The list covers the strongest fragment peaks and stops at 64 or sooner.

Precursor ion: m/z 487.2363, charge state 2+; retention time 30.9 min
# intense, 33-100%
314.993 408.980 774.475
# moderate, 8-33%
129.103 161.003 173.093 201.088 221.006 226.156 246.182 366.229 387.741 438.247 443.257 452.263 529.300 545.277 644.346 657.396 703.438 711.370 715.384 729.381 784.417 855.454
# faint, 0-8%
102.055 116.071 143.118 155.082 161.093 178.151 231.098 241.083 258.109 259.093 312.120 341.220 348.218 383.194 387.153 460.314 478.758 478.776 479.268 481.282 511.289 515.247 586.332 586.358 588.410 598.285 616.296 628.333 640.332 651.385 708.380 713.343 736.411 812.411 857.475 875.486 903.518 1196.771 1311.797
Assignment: EEAVGM[+15.9949]PKP (probable, 90%)
Mods: oxidation on M6
Chemical formula: C41H68N10O15S
Calculated monoisotopic mass: 972.4586 Da
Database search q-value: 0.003
From protein: Rho guanine nucleotide exchange factor 40 (ARHGEF40, Q8TER5)
Species: Homo sapiens
Order not shown by the fragments: G5-M6, P7-K8
Fragment annotation: [(545.277, "y5"), (226.156, "y2-H2O"), (715.384, "y7"), (644.346, "y6"), (241.083, "b2-H2O"), (231.098, "a2"), (312.120, "b3-H2O"), (651.385, "y7-CH4SO"), (259.093, "b2"), (341.220, "y3"), (102.055, "a1"), (116.071, "y1"), (481.282, "y5-CH4SO")]

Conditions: Sample: Homo sapiens. Measurement was carried out with no protease digestion. These spectra were measured on Orbitrap Fusion Lumos.